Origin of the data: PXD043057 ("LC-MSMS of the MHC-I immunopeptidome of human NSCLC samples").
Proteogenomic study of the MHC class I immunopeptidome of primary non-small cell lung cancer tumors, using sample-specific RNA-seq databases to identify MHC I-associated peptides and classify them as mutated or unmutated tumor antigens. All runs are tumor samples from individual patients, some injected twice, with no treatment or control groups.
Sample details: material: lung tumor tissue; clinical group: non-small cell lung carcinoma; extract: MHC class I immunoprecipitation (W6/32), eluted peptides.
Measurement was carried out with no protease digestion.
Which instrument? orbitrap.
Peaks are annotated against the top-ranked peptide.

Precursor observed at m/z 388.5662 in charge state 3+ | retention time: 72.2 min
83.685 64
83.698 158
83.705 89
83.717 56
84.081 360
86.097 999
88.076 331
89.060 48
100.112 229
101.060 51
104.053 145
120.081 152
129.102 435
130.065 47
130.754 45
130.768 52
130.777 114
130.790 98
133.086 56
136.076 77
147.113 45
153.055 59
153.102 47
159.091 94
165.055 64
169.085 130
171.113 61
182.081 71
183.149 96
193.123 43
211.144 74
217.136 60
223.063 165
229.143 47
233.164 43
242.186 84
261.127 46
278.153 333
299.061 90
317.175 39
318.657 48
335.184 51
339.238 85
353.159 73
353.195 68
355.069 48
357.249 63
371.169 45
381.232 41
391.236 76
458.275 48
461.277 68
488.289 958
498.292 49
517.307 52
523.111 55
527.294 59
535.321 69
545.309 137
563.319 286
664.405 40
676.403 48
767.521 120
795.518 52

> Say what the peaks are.
Imm-K-17	84.081
Imm-L/I	86.097
Imm-M	104.053
Imm-F	120.081
internal LP-28	183.149
internal LP	211.144
b2	242.186
y2-17	261.127
y2	278.153
internal PLK	339.238
y3	391.236
b4-18	458.275
y4	488.289
a5	535.321
b5-18	545.309
b5	563.319
b6	676.403

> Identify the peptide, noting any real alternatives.
- KIFSSLPLKM (confidence 0.99)

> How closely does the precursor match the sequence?
Compared with the calculated m/z (388.5667), the error amounts to -1.4 ppm.

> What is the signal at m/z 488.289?
m/z 488.289 is due to y4, that is, the last 4 residues (PLKM), charge 1+.